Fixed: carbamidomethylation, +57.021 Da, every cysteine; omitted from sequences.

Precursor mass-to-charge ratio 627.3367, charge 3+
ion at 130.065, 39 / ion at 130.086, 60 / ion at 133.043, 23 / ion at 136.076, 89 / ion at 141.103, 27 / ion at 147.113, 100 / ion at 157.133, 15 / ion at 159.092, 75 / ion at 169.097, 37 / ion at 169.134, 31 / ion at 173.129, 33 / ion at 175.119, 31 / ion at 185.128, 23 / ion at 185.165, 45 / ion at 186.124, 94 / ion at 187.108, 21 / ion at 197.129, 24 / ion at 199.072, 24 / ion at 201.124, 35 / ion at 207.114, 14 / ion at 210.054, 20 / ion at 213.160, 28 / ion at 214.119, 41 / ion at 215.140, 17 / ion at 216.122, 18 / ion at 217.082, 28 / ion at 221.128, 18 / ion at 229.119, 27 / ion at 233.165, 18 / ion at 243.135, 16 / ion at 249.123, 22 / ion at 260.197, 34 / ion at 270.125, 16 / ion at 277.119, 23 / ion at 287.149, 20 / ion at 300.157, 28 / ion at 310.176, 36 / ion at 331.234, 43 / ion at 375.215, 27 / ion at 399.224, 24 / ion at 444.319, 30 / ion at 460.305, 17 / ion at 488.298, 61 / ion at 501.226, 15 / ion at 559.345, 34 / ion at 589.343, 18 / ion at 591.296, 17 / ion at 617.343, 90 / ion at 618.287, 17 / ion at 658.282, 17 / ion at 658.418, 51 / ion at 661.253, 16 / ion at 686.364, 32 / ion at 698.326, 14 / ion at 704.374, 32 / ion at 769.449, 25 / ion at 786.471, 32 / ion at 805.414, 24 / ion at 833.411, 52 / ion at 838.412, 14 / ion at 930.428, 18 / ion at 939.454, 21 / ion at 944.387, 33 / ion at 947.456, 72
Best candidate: RAFLESENFQVDIALK
Posterior probability: 0.99
Next best: none in contention
PTMs: none; Elemental formula: C85H134N22O26; Precursor error: +2.3 ppm; Backbone bonds with an ion: 13 of 15; Source protein: ERGIC-53-like protein (ile-1, G5EDE8); Protein positions: 79-94; Taxon: Caenorhabditis elegans; Stretches of unproven order: R1-F3
Fragment annotation:
147.113	y1
260.197	y2
331.234	y3
444.319	y4
559.345	y5
658.418	y6
786.471	y7
375.215	b3
488.298	b4
617.343	b5
704.374	b6
833.411	b7
947.456	b8
130.086	y1-NH3
769.449	y7-NH3
686.364	b6-H2O
930.428	b8-NH3
460.305	a4
589.343	a5
300.157	internal-DIA
399.224	internal-VDIA

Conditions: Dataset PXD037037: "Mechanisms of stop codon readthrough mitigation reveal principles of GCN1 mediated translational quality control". The study's record names Caenorhabditis elegans and Homo sapiens. Protein cleavage by trypsin. Fragmentation: HCD; instrument: Q Exactive HF.